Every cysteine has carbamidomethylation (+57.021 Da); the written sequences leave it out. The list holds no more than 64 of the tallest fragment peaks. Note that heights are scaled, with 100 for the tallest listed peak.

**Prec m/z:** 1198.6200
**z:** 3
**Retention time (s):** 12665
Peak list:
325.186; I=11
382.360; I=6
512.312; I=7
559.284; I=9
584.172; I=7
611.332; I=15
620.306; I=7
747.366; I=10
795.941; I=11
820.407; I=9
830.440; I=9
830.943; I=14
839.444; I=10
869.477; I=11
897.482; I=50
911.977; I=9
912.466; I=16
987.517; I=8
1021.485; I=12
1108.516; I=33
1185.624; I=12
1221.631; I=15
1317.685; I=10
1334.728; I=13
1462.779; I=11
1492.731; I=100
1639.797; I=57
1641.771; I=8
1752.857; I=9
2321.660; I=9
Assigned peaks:
  325.19 int PQV
  559.28 b(5)
  611.33 b(11)++
  795.94 b(14)++
  820.41 y(15)++
  830.44 b(15)-H2O++
  830.94 b(15)-NH3++
  839.44 b(15)++
  869.48 a(8)
  897.48 b(8)
  911.98 b(16)-H2O++
  912.47 b(16)-NH3++
  1021.49 y(9)
  1108.52 y(10)
  1221.63 y(11)
  1334.73 b(12)
  1462.78 b(13)
  1492.73 y(14)
  1639.80 y(15)
  1752.86 y(16)
Proposed sequence: SSLDRPQLPQVLQQSYIFPSSISAMEATITER isolated at M+1
Match confidence: strong, 90%
Also possible: none in contention
PTMs: none
From protein: ER membrane protein complex subunit 1 (EMC1, Q8N766)
Residues: 823-854
Observed mass: 3592.838 Da (M+1 peak)
Residues whose order the peaks leave open: S1-R5, P6-L8, P9-V11, P19-S21, A24-R32

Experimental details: Sample source (organism): Homo sapiens. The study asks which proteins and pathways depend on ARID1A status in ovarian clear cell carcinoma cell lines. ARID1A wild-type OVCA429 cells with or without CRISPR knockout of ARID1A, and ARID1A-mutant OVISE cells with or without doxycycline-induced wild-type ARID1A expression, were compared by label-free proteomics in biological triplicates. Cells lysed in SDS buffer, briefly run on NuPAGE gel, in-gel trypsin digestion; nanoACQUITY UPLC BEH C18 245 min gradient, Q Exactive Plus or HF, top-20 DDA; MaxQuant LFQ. Precursor fragmentation: HCD.